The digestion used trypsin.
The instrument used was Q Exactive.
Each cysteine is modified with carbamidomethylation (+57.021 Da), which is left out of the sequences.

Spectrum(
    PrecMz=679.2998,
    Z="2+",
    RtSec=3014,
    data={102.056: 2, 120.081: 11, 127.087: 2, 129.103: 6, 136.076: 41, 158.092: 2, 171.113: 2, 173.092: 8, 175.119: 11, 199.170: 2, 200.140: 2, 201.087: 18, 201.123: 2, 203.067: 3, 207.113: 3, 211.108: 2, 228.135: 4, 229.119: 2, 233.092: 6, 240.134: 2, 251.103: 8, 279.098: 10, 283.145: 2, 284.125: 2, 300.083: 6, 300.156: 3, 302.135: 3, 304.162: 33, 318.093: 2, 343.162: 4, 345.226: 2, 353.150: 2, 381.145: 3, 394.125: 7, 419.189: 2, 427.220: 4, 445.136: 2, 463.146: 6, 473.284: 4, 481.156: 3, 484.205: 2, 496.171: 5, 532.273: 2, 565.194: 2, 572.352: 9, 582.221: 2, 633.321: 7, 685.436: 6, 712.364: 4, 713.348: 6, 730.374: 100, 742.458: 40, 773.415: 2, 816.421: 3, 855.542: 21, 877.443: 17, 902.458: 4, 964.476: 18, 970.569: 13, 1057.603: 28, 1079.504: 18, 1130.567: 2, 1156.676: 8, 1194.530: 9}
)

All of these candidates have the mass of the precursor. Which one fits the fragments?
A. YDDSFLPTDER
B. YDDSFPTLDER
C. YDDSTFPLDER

B. Totals of matched b and y ions: 11 for A, 13 for B and 11 for C.

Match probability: 0.99
Fragment annotation: 730.374 y6, 136.076 imm(Y), 304.162 y2, 964.476 y8, 1079.504 y9, 877.443 y7, 120.081 imm(F), 175.119 y1, 279.098 b2, 1194.530 y10, 251.103 a2, 394.125 b3, 633.321 y5, 300.083 int. DDS-H2O, 463.146 b4-H2O, 713.348 y6-NH3, 712.364 y6-H2O, 427.220 int. PTLD, 203.067 int. DS, 481.156 b4, 318.093 int. DDS, 201.123 int. LD-CO, 102.056 imm(E), 419.189 y3, 229.119 int. LD, 532.273 y4, 158.092 y1-NH3
Apparently also in the isolation window: AEVSDIGLVQAVR (2+), giving 201.087 b2, 300.156 b3, 345.226 y3, 473.284 y4, 572.352 y5, 685.436 y6, 742.458 y7, 855.542 y8, 970.569 y9, 1057.603 y10, 1156.676 y11